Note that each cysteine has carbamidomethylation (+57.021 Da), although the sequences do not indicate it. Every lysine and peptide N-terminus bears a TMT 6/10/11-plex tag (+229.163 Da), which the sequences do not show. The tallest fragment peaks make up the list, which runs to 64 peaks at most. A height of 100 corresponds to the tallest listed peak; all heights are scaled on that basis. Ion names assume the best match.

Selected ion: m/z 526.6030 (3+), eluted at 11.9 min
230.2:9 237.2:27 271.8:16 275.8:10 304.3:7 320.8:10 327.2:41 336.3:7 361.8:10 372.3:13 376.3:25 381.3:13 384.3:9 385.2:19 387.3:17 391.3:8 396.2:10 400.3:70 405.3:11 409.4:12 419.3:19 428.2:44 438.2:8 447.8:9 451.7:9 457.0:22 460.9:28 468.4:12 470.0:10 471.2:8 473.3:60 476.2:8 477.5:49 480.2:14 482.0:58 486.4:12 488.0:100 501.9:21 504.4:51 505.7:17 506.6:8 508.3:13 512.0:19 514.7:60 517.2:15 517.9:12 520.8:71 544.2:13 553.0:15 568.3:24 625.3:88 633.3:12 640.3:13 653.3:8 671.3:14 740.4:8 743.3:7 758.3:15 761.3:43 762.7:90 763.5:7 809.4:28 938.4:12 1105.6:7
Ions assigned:
y1 +K 376.3
y2 +P 473.3
y2^2 237.2
y3 +S(+79.97) 640.3
y3^2 320.8
y4^2 +E 385.2
y6^2 +PS 477.5
y7^2 +G 505.7
b1 +P 327.2
b2 +G 384.3
b4 +PS 568.3
b5 +G 625.3
b6^2 +P 361.8
b7 +S 809.4
b7^2 405.3
b8^2 +E 470.0
b9 +S(+79.97) 1105.6
y3-98^2 271.8
y4-98^2 336.3
y6-18^2 468.4
y7-98^2 457.0
b5-18^2 304.3
b7-18^2 396.2
b8-18^2 460.9
b9-98^2 504.4
y6-98^2 or y5^2 428.2
parent-18^3 520.8
Candidates, best first:
* PGPSGPSES(+79.97)PK [very strong, 99%]
Modifications: phosphorylation on S9
Chemical formula: C60[13C]8H111N14[15N]2O24P
Calculated monoisotopic mass: 1576.7904 Da
Mass error: -2.0 ppm
Cleavages seen: 9 of 10
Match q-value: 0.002
Organism: Homo sapiens
Neutral mass: 1576.787 Da
Stretches of unproven order: P3-S4

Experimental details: The sample analysed here came from Homo sapiens. Enzyme used for proteolysis: trypsin. Note that the data were acquired on Orbitrap Fusion Lumos with CID fragmentation. Expect fragment mass errors of up to 0.5 m/z.